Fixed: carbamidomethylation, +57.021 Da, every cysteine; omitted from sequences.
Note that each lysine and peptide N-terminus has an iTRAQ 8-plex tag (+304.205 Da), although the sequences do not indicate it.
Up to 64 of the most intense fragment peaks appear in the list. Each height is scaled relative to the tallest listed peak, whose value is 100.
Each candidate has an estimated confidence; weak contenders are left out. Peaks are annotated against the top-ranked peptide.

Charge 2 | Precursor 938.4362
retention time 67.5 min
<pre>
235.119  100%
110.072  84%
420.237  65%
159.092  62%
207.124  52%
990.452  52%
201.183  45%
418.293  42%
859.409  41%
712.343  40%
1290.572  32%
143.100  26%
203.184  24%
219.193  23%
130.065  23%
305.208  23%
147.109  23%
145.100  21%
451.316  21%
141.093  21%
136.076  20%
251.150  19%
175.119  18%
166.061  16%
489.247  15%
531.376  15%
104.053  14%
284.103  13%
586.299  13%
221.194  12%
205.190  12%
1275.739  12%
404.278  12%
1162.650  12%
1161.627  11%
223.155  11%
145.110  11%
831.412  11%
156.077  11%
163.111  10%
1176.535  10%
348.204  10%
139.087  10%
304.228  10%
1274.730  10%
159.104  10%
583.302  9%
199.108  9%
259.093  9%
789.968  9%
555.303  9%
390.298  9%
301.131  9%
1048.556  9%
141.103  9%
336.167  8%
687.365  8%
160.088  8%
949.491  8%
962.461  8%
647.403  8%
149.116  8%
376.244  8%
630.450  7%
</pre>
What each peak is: 489.247 -> y4, 586.299 -> y5 +P, 420.237 -> b1 +D, 583.302 -> b2 +Y, 712.343 -> b3 +E, 859.409 -> b4 +F, 990.452 -> b5 +M, 1176.535 -> b6 +W, 1290.572 -> b7 +N, 555.303 -> a2, 831.412 -> a4, 962.461 -> a5, 348.204 -> internal-PHL, 104.053 -> imm(M), 110.072 -> imm(H), 136.076 -> imm(Y), 159.092 -> imm(W)
Proposed peptide: DYEFMWNPHLGY
Confidence: confident
Mods: only the fixed ones; Monoisotopic mass: 1874.8605 Da; Error: -1.4 ppm; Bond coverage: 8 of 11; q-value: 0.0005; Protein: Creatine kinase B-type (CKB, P12277); Species: Homo sapiens; Neutral mass: 1874.858 Da; Termini: one end was not made by the enzyme; Order not shown by the fragments: H9-Y12

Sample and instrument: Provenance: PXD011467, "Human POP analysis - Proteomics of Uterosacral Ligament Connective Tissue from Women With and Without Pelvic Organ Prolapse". In terms of species, the sample is from Homo sapiens. Recorded for this sample: material: uterosacral ligament connective tissue. Protease: trypsin. Acquisition was done on Q Exactive.